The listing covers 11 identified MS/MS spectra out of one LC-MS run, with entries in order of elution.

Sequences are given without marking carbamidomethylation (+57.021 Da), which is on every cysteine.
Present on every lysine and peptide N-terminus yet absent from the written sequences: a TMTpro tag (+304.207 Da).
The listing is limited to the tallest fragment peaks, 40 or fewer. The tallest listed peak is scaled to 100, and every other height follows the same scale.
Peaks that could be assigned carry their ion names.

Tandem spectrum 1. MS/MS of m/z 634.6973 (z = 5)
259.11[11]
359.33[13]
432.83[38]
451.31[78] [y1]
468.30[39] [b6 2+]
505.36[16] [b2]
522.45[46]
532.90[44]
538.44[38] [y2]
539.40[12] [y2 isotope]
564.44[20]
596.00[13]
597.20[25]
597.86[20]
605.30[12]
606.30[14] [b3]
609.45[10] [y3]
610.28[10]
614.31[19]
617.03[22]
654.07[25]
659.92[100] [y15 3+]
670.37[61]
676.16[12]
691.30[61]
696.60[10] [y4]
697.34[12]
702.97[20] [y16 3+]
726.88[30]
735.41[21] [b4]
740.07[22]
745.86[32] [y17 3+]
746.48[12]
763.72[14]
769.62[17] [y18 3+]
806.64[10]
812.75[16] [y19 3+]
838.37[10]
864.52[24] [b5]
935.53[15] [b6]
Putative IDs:
1. AETEEAEEPEEDGEEHVCVSASK (prob. 99%)
Elemental formula: C118[13C]14H207N29[15N]4O54S
Share of listed intensity explained: 45%
Neutral mass: 3168.450 Da
Order taken from the database: A1-E2, P9-V19

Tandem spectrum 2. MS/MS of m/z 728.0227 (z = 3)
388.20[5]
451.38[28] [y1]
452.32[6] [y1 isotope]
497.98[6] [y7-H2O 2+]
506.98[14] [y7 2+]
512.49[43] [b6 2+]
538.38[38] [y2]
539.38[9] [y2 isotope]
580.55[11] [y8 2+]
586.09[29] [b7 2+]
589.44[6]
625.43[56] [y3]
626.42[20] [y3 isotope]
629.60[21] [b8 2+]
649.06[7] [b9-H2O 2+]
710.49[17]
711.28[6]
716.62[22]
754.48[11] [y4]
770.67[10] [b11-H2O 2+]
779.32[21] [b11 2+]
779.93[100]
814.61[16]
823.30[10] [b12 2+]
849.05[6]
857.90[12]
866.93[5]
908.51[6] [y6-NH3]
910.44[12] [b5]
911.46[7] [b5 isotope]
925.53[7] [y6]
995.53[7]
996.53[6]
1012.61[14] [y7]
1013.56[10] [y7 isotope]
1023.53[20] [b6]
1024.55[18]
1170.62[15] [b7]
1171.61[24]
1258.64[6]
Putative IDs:
1. EDSCNLFSGNESSK (prob. 99%)
Elemental formula: C78[13C]14H146N20[15N]4O34S
Share of listed intensity explained: 63%
Neutral mass: 2181.046 Da
Order taken from the database: E1-N5, G9-N10

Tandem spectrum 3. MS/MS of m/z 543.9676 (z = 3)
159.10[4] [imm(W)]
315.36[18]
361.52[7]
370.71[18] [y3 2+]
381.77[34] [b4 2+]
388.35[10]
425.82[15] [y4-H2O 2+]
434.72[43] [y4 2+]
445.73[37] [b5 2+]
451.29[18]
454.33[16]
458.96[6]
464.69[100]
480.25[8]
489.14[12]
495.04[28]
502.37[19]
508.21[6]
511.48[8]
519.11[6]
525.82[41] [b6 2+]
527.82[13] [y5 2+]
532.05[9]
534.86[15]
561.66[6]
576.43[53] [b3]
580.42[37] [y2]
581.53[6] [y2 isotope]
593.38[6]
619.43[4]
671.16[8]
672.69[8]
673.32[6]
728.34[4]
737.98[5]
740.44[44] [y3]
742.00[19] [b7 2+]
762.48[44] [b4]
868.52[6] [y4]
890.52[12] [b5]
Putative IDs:
1. GTLWQCKE (prob. 99%)
Elemental formula: C60[13C]14H118N14[15N]4O20S
Share of listed intensity explained: 56%
Neutral mass: 1628.881 Da
Order taken from the database: G1-L3

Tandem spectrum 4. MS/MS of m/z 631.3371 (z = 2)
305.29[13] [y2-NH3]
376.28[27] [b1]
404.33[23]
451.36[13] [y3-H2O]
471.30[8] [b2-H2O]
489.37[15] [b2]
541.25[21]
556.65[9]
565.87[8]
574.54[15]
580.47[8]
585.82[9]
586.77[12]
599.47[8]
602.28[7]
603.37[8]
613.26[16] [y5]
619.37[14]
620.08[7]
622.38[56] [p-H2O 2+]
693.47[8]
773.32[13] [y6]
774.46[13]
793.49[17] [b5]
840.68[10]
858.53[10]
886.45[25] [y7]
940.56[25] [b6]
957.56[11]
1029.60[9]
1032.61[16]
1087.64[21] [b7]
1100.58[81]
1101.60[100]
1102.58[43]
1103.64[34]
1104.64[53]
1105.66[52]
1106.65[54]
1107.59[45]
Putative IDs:
1. AICSGFFR (prob. 99%)
Elemental formula: C51[13C]7H89N13[15N]2O14S
Share of listed intensity explained: 27%
Neutral mass: 1260.660 Da
Order taken from the database: S4-G5

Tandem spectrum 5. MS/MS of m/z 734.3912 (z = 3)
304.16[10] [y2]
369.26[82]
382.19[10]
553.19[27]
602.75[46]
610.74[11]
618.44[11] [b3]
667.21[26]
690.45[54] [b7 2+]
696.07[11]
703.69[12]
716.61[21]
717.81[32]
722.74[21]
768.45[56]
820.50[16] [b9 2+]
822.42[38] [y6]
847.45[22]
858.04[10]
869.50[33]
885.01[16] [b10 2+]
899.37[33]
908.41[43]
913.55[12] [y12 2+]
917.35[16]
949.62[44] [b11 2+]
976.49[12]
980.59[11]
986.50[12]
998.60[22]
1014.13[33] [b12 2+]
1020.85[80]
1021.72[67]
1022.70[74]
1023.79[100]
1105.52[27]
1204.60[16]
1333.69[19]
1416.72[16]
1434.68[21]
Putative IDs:
1. ALETKLDMEEEER (prob. 99%)
Elemental formula: C81[13C]14H159N19[15N]4O33S
Share of listed intensity explained: 19%
Neutral mass: 2200.152 Da
Order taken from the database: L2-E3, T4-D7, M8-E9

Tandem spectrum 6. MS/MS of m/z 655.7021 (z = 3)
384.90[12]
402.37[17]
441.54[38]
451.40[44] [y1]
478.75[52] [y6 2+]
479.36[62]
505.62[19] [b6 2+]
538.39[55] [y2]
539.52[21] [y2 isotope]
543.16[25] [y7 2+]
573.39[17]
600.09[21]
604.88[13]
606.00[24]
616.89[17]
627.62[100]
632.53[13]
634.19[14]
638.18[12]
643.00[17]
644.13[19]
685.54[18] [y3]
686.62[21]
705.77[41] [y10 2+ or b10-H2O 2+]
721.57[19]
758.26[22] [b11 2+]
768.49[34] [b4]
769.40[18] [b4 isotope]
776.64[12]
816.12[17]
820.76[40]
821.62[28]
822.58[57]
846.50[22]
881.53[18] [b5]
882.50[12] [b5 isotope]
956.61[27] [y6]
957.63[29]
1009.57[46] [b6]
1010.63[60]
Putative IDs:
1. YSNVIQPSSFSK (prob. 99%)
Elemental formula: C77[13C]14H143N17[15N]4O26
Share of listed intensity explained: 39%
Neutral mass: 1964.084 Da
Order taken from the database: Y1-V4, P7-S9

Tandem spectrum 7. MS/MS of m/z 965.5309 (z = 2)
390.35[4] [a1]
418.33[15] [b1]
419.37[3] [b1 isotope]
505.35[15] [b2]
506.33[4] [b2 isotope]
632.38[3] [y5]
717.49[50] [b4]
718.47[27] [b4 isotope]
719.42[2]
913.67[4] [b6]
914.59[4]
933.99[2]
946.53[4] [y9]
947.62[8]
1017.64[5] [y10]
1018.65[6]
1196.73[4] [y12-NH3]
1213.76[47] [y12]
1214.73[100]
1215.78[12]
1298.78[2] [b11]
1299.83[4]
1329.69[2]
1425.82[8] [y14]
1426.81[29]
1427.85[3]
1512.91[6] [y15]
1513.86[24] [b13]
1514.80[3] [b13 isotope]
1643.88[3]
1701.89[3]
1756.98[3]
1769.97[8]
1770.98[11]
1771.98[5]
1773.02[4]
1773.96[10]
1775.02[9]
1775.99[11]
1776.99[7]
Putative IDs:
1. LSPDPVAGSAVSQELR (prob. 90%)
Elemental formula: C77[13C]7H141N21[15N]2O28
Share of listed intensity explained: 48%
Neutral mass: 1929.047 Da
Order taken from the database: P3-D4, P5-V6, G8-V11, S12-Q13, E14-R16

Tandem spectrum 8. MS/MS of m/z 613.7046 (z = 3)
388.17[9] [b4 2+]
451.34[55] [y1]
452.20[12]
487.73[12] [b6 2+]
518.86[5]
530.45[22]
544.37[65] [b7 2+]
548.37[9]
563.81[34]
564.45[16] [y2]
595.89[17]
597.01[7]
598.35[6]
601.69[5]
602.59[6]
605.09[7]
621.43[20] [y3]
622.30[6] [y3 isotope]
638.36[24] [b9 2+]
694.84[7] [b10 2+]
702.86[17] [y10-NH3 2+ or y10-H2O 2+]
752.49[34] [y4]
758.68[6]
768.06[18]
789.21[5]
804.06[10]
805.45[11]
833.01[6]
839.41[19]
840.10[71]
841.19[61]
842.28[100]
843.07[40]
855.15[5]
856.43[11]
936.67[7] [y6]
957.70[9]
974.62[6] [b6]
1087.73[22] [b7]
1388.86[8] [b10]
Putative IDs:
1. LREAEAIMGLK (prob. 99%)
Elemental formula: C69[13C]14H145N17[15N]4O22S
Share of listed intensity explained: 38%
Neutral mass: 1838.092 Da
Order taken from the database: L1-A4

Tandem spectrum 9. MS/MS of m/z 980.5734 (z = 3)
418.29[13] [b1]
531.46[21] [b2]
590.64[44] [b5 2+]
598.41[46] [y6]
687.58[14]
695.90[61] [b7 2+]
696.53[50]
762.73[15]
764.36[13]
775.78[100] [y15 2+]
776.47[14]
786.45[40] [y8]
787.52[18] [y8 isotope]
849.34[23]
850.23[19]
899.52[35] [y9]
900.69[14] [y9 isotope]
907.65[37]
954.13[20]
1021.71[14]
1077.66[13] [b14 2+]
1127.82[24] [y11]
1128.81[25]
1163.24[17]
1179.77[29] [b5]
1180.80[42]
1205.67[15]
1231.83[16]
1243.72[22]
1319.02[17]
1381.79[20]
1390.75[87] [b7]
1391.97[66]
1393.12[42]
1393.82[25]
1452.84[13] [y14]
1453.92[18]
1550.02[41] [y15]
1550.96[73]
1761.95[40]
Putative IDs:
1. LLSKEPNPPIDEVISTPGVVAR (prob. 90%)
Elemental formula: C120[13C]14H225N29[15N]4O39
Share of listed intensity explained: 48%
Neutral mass: 2938.698 Da
Order taken from the database: S3-E5, P6-N7, P9-D11, E12-V13, S15-T16, P17-R22

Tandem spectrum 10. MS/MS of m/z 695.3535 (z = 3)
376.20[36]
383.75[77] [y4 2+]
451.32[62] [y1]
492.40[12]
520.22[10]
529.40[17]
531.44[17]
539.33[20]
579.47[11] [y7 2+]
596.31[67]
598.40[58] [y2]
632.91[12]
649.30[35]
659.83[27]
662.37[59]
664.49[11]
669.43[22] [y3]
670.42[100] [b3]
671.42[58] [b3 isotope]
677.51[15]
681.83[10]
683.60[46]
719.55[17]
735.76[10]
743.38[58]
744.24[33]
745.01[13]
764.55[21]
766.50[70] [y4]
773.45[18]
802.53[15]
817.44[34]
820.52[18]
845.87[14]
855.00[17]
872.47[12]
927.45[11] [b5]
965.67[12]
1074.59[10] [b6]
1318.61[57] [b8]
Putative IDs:
1. M[Oxidation]AFPCFDEPAFK (prob. 99%)
Elemental formula: C84[13C]14H144N16[15N]4O25S2
Share of listed intensity explained: 44%
Neutral mass: 2083.039 Da
Order taken from the database: M1-F3, P4-C5, D7-E8

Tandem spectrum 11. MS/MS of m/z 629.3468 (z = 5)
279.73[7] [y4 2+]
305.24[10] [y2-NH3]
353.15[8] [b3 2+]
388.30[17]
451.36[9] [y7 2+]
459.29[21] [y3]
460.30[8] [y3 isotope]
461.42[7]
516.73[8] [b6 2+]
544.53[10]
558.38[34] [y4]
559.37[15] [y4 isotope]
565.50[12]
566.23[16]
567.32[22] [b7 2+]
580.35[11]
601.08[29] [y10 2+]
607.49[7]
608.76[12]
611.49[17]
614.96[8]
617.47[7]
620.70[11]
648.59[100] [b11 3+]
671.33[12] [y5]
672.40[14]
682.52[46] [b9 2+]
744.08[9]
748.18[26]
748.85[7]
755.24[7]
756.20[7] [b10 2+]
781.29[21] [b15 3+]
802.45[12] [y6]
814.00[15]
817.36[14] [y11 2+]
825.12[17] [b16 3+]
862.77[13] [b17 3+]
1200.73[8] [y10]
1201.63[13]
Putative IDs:
1. REDIVDTMVFKPSDVMLVHFR (prob. 99%)
Elemental formula: C129[13C]14H230N32[15N]4O38S2
Share of listed intensity explained: 65%
Neutral mass: 3141.698 Da
Order taken from the database: R1-D3, I4-D6, M8-V9, P12-D14, H19-R21

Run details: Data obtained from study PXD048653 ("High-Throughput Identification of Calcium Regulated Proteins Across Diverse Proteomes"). The specimen is from Homo sapiens. HEK293T lysate mixed with EGTA, CaCl2, MgCl2 or both, heated 42-62 °C, soluble fraction collected; reduced, alkylated, SP3 cleanup, LysC/trypsin digestion, TMTpro labelling, fractionation; Orbitrap Eclipse LC-MS/MS. Recorded for this sample: strain: HEK293T; material: cell lysate, soluble fraction after heating; treatment: thermal gradient 42-62 °C (PISA); fraction: 2. Cleaved with trypsin. MS/MS on Orbitrap Eclipse, fragmentation by CID. Fragment masses are of low resolution, good to about 0.5 m/z.